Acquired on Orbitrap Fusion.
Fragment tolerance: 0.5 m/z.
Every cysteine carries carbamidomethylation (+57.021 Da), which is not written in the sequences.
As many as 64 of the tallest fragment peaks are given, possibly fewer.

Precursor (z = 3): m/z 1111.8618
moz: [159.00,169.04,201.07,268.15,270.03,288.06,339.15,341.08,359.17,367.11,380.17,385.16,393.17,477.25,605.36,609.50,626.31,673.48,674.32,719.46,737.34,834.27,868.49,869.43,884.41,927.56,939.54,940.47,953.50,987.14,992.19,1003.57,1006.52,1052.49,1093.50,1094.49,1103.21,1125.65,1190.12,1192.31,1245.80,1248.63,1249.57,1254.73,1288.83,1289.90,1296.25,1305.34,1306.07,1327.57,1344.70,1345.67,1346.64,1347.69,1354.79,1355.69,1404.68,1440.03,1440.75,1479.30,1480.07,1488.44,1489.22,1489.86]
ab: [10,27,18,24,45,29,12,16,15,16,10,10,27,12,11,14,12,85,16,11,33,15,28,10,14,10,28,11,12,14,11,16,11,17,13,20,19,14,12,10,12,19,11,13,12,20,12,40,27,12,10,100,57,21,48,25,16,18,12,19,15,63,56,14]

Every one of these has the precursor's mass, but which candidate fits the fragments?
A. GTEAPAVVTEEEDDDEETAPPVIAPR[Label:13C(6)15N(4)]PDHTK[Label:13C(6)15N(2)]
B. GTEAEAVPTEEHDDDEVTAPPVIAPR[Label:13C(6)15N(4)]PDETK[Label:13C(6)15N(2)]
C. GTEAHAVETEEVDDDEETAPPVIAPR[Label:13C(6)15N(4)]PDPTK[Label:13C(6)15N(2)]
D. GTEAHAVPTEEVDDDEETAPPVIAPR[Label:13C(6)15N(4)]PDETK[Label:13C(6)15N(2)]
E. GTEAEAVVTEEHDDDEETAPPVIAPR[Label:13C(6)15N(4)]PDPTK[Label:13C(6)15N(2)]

Candidate A, GTEAPAVVTEEEDDDEETAPPVIAPR[Label:13C(6)15N(4)]PDHTK[Label:13C(6)15N(2)]. Ion matches (b and y): 20 for A, 8 for B, 7 for C, 6 for D and 9 for E.

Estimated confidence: confident
Peaks accounted for:
ion	m/z
b2	159.00
b3-H2O	270.03
b3	288.06
b4-H2O	341.08
b4	359.17
y3	393.17
y5	605.36
b7	626.31
y12++	673.48
y7	868.49
y7 13C	869.43
y8	939.54
y8 13C	940.47
y18++	1003.57
y9	1052.49
y20++	1125.65
y21++	1190.12
y11	1248.63
y11 13C	1249.57
y22++	1254.73
y23++	1305.34
y12	1345.67
y12 13C	1346.64
y24++	1354.79
y26++	1440.03
y27-H2O++	1479.30
y27++	1488.44